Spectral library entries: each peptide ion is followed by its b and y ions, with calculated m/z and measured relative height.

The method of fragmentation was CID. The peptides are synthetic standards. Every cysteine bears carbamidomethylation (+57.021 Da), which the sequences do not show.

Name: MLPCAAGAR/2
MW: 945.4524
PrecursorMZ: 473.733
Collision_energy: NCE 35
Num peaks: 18
175.119 3 y1
223.130 1 y5++
245.132 11 b2
246.156 2 y2
303.145 2 y6++
303.178 2 y3
342.185 1 b3
351.671 100 y7++
374.215 2 y4
445.252 6 y5
502.215 1 b4
573.252 3 b5
605.282 3 y6
644.289 4 b6
701.311 5 b7
702.335 34 y7
772.348 1 b8
815.419 1 y8

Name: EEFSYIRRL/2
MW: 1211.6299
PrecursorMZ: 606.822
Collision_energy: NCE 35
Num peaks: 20
259.092 5 b2
279.198 1 y4++
288.203 5 y2
360.729 2 y5++
404.245 2 y6++
406.161 1 b3
444.304 1 y3
463.224 1 b7++
477.780 100 y7++
493.193 1 b4
541.275 73 b8++
542.301 69 y8++
557.388 1 y4
656.256 1 b5
720.452 1 y5
807.484 1 y6
925.441 5 b7
954.552 1 y7
1081.542 1 b8
1083.595 1 y8

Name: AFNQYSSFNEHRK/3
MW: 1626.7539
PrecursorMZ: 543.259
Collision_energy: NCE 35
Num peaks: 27
219.113 5 b2
285.161 1 y4++
303.214 1 y2
333.156 1 b3
342.183 1 y5++
440.273 1 y3
459.233 4 y7++
461.214 3 b4
502.749 11 y8++
569.315 1 y4
584.281 23 y9++
624.278 2 b5
648.310 14 y10++
663.281 1 b11++
683.358 1 y5
705.331 100 y11++
711.310 1 b6
741.331 1 b12++
778.866 2 y12++
798.342 1 b7
830.427 1 y6
917.459 1 y7
945.410 1 b8
1004.491 1 y8
1059.453 1 b9
1167.554 1 y9
1188.496 1 b10

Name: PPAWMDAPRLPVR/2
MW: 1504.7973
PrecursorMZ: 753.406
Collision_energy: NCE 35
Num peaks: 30
266.150 2 b3
274.187 1 y2
369.243 1 y6++
371.240 5 y3
404.761 11 y7++
452.229 6 b4
462.275 1 y8++
484.324 7 y4
568.289 1 b10++
583.270 7 b5
616.816 2 b11++
620.835 3 y10++
640.425 3 y5
656.353 27 y11++
666.350 6 b12++
698.297 100 b6
704.880 26 y12++
737.478 9 y6
769.334 2 b7
808.515 84 y7
866.387 1 b8
923.542 4 y8
1022.488 4 b9
1054.583 2 y9
1135.572 4 b10
1232.625 1 b11
1240.662 1 y10
1311.699 1 y11
1331.693 11 b12
1408.752 1 y12

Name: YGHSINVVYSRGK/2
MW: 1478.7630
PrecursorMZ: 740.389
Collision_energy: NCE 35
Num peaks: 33
355.203 1 y6++
358.151 23 b3
360.235 5 y3
386.193 1 b7++
404.737 1 y7++
435.727 1 b8++
445.183 13 b4
447.267 16 y4
461.759 1 y8++
517.259 1 b9++
518.301 1 y9++
558.267 27 b5
560.775 1 b10++
561.817 9 y10++
610.331 51 y5
630.346 100 y11++
638.825 13 b11++
658.857 14 y12++
667.336 16 b12++
672.310 13 b6
709.399 61 y6
771.378 22 b7
808.468 22 y7
870.447 23 b8
922.510 81 y8
1033.510 8 b9
1035.595 34 y9
1120.542 3 b10
1122.627 60 y10
1259.686 1 y11
1276.643 6 b11
1316.707 1 y12
1333.665 2 b12

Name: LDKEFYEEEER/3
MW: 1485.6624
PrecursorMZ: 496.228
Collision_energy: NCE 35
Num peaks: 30
175.119 10 y1
179.110 1 b3++
217.106 1 y3++
229.118 14 b2
281.627 6 y4++
304.162 21 y2
317.166 2 b5++
346.148 6 y5++
357.213 3 b3
398.697 29 b6++
427.680 23 y6++
433.204 49 y3
463.219 58 b7++
501.214 1 y7++
527.740 16 b8++
562.247 96 y4
565.735 1 y8++
592.261 8 b9++
629.783 54 y9++
633.324 18 b5
656.783 3 b10++
687.296 100 y10++
691.289 47 y5
796.388 24 b6
854.353 3 y6
925.430 11 b7
1001.421 1 y7
1054.473 1 b8
1130.464 1 y8
1183.515 1 b9

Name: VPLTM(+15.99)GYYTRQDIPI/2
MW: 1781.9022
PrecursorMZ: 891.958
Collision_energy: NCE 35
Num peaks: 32
310.213 1 b3
342.239 2 y3
411.260 1 b4
457.266 1 y4
503.272 1 y8++
558.296 2 b5
585.324 1 y5
599.800 1 b10++
613.314 1 y10++
615.317 1 b6
663.829 2 b11++
721.343 43 b12++
737.356 2 y12++
741.425 3 y6
777.885 100 b13++
778.380 100 b7
826.411 8 b14++
842.424 10 y14++
842.473 10 y7
941.444 2 b8
1005.536 5 y8
1042.491 1 b9
1168.600 2 y9
1198.593 3 b10
1225.621 5 y10
1326.651 1 b11
1372.657 2 y11
1441.678 6 b12
1473.704 2 y12
1554.762 77 b13
1586.788 1 y13
1683.841 1 y14

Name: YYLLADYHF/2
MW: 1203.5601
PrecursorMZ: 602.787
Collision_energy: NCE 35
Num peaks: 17
303.145 3 y2
327.134 60 b2
383.182 1 y6++
440.218 53 b3
466.208 16 y3
520.248 7 b8++
521.256 1 y8++
553.302 29 b4
581.235 30 y4
624.339 12 b5
652.273 75 y5
739.366 9 b6
765.357 65 y6
878.441 100 y7
902.429 2 b7
1039.488 4 b8
1041.504 4 y8

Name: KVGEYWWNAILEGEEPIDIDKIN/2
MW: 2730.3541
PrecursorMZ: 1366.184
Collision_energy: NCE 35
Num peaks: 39
414.235 3 b4
489.267 8 y4
577.298 7 b5
602.351 17 y5
686.336 1 y12++
717.378 12 y6
745.377 3 b12++
763.377 19 b6
799.420 1 y14++
830.462 1 y7
838.409 2 b14++
927.515 46 y8
949.457 33 b7
951.457 4 b16++
984.999 1 y17++
1056.557 17 y9
1063.500 20 b8
1065.513 7 b18++
1122.055 4 b19++
1134.537 33 b9
1159.571 2 y19++
1185.600 6 y10
1242.621 62 y11
1243.616 52 b21++
1247.621 83 b10
1252.603 7 y21++
1300.158 100 b22++
1360.705 1 b11
1371.664 4 y12
1484.748 49 y13
1489.747 72 b12
1546.769 9 b13
1597.832 19 y14
1668.869 16 y15
1675.812 30 b14
1782.912 21 y16
1804.854 67 b15
1901.907 2 b16
1968.991 15 y17

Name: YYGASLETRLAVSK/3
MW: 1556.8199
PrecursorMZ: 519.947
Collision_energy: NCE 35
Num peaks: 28
147.113 1 y1
167.110 1 y3++
234.145 1 y2
259.171 1 y5++
327.134 9 b2
333.213 1 y3
337.221 1 y6++
384.155 1 b3
387.745 2 y7++
404.250 1 y4
452.267 1 y8++
455.193 1 b4
508.809 1 y9++
542.225 1 b5
552.325 4 y10++
587.843 3 y11++
616.354 100 y12++
655.309 1 b6
662.848 1 b12++
673.436 1 y6
697.886 10 y13++
706.364 1 b13++
774.483 1 y7
784.351 1 b7
885.399 1 b8
903.526 1 y8
1016.610 1 y9
1103.642 1 y10

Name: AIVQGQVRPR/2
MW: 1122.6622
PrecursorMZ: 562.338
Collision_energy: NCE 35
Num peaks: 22
175.119 16 y1
185.128 33 b2
272.172 66 y2
284.197 16 b3
328.204 3 y5++
356.714 18 y6++
412.255 38 b4
420.744 39 y7++
428.273 14 y3
469.277 7 b5
470.278 100 y8++
475.283 3 b9++
527.341 49 y4
597.336 8 b6
655.400 10 y5
696.404 52 b7
712.421 55 y6
840.480 31 y7
852.505 72 b8
939.548 19 y8
949.558 15 b9
1052.632 1 y9

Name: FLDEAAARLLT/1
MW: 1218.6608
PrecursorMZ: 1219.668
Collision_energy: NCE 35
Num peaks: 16
346.234 1 y3
376.187 1 b3
502.335 1 y4
505.229 1 b4
573.372 2 y5
576.266 1 b5
644.409 3 y6
647.304 2 b6
715.446 26 y7
718.341 3 b7
844.489 100 y8
874.442 23 b8
959.516 14 y9
987.526 10 b9
1072.600 26 y10
1100.610 31 b10